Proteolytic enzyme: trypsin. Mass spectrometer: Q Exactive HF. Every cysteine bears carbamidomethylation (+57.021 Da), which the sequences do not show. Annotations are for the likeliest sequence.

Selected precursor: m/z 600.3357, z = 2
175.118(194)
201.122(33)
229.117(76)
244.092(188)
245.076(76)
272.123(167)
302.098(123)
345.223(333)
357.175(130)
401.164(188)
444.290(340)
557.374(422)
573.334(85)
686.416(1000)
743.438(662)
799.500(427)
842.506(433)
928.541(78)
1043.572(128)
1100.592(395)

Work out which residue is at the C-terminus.
R (arginine).

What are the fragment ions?
| m/z | ion |
|---|---|
| 175.118 | y1 +R |
| 345.223 | y3 +GI |
| 444.290 | y4 +V |
| 557.374 | y5 +I |
| 686.416 | y6 +E |
| 799.500 | y7 +I |
| 928.541 | y8 +E |
| 1043.572 | y9 +D |
| 1100.592 | y10 +G |
| 272.123 | b3 +VGD |
| 401.164 | b4 +E |
| 245.076 | DE internal |
| 302.098 | GDE internal |

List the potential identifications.
VGDEIEIVGIR [0.99]

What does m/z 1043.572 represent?
The m/z 1043.572 peak is y9, meaning the last 9 residues (DEIEIVGIR), charge 1+.

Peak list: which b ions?
b3 and b4.

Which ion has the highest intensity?
The signal at m/z 686.416 is annotated y6: the last 6 residues (EIVGIR), charge 1+.